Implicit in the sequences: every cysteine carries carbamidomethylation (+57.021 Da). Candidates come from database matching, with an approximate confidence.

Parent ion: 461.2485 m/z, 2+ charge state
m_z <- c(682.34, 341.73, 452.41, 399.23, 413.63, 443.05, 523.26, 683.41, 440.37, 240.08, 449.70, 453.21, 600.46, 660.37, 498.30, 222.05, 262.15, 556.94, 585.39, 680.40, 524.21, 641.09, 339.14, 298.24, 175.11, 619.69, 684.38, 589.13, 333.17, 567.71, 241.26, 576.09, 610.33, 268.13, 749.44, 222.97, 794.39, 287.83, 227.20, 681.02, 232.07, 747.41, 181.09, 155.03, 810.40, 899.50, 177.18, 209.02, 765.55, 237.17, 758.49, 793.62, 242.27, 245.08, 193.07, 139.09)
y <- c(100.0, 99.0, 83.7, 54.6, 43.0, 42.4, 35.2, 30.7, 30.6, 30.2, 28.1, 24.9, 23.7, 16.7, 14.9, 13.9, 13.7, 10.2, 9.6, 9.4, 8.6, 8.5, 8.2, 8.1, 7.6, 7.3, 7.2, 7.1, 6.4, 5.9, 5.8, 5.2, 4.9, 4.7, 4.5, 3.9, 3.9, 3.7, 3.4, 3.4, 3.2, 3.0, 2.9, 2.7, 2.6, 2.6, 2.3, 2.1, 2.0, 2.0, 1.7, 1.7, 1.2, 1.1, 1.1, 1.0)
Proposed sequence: [Gln->pyro-Glu]-QKPSVHSR
How sure: secure, 99%
Modified residues: cyclisation to pyroglutamate on the N-terminus; Formula: C39H64N14O12; Monoisotopic mass: 920.4828 Da; Mass error: -0.4 ppm; Bonds covered: 7 of 7; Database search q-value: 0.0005; From protein: YTH domain-containing protein 1 (YTHDC1, Q96MU7); Protein positions: 60-67; Taxon: Homo sapiens; Precursor neutral mass: 920.482 Da; Order not shown by the fragments: none
What each peak is:
y1 175.11
y2 262.15
y3 399.23
y4 498.30
y5 585.39
y6 682.34
y6^2+ 341.73
y7 810.40
b2 240.08
b5 523.26
b6 660.37
b7 747.41
y2-17 245.08
b2-18 222.05
precursor-18^2+ 452.41
b5 iso1 524.21
y6 iso1 683.41

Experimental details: Biological source: Homo sapiens. Sample conditions: strain: MCF-7; material: cells; extract: immunoprecipitate, in-gel trypsin digest. Proteolysis was carried out with trypsin. Fragment masses are of low resolution, good to about 0.5 m/z.